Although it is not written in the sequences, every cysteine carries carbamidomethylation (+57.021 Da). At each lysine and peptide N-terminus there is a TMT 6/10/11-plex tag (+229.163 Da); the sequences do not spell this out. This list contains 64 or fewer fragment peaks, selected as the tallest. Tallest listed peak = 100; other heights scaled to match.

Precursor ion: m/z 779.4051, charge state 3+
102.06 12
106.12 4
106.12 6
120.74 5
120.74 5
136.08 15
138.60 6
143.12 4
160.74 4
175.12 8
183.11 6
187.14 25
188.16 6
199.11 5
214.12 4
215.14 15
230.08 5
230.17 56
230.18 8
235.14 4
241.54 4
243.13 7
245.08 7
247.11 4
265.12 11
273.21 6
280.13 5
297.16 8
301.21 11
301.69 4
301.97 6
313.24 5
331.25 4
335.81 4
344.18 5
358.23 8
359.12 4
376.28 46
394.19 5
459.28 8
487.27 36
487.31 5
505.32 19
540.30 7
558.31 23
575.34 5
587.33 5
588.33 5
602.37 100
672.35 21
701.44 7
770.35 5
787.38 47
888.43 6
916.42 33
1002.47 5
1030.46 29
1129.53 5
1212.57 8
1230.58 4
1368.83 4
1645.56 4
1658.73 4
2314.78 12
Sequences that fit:
- AGEANDENVTIEYVPEK [secure]
PTMs: only the fixed ones | Molecular formula: C96[13C]8H164N22[15N]2O36 | Theoretical neutral mass: 2335.1949 Da | Precursor mass error: -0.6 ppm | Bond coverage: 14 of 16 | Protein's organism: Drosophila melanogaster | Measured neutral mass: 2335.193 Da | Residues whose order the peaks leave open: I11-Y13
Fragment annotation: y1 376.28 | y2 505.32 | y3 602.37 | y3^2 301.69 | y4 701.44 | b1 301.21 | b2 358.23 | b3 487.27 | b4 558.31 | b5 672.35 | b6 787.38 | b7 916.42 | b8 1030.46 | b9 1129.53 | b10 1230.58 | y2-H2O 487.31 | b4-H2O 540.30 | b6-NH3 770.35 | b10-H2O 1212.57 | a1 273.21 | a3 459.28 | a7 888.43 | a8 1002.47 | int. TI-CO 187.14 | int. NV 214.12 | int. TI 215.14 | int. ND 230.08 | int. IE 243.13 | int. DE 245.08 | int. TIE 344.18 | int. NDE 359.12 | imm. E 102.06 | imm. Y 136.08 | whole tag 230.17

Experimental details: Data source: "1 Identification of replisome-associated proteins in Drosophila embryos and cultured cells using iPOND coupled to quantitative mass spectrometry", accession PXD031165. Taxon: Drosophila melanogaster. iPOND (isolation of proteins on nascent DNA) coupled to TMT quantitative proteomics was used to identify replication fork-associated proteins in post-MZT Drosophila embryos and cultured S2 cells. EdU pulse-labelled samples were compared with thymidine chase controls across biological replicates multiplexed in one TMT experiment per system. Sample details: material: whole embryos; time: 3-5 h after egg laying (post-MZT); extract: iPOND streptavidin pull-down of EdU-labelled nascent chromatin; multiplexed conditions: EdU pulse and thymidine chase replicates. Protease used: trypsin. The technique used to fragment the peptides was HCD.